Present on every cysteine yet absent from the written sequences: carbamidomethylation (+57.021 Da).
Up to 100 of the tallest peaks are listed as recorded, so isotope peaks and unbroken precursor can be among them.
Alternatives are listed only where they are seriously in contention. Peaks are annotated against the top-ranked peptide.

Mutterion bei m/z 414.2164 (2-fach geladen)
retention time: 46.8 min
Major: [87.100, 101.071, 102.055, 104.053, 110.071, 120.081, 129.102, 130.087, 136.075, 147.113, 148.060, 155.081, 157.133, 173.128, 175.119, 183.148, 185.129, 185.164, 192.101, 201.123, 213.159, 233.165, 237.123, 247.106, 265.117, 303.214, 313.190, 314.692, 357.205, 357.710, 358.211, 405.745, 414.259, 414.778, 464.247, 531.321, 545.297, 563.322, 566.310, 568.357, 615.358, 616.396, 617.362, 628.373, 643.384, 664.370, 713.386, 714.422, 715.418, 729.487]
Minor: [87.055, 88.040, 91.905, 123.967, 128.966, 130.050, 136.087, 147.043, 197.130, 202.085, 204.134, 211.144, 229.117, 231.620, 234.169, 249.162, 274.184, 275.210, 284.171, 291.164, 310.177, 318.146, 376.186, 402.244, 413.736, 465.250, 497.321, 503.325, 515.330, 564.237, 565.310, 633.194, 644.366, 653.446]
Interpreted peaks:
- y1, 147.113
- y2, 310.177
- y4, 464.247
- y5, 563.322
- y6, 664.370
- b2, 265.117
- y1-18, 129.102
- y1-17, 130.087
- b2-18, 247.106
- a2, 237.123
- imm. Y, 136.075
- y4 M+1, 465.250
First choice: YTVPGYK
Match confidence: confident
Mods: none; Precursor mass error: -5.1 ppm; Intensity explained: 20%; Cleavages seen: 5 of 6; Source protein: Guanine nucleotide-binding protein-like 3 (Gnl3, A0A9J7F2E1); Position in protein: 354-360

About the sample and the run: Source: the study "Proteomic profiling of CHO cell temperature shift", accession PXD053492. Species sampled: Cricetulus griseus. Sample conditions: strain: CHO-K1 (monoclonal antibody producing); material: cells; medium: SFM-II; treatment: temperature shift to 31 °C. Protein digestion was performed with trypsin. The instrument was Orbitrap Eclipse, and the fragmentation method was HCD.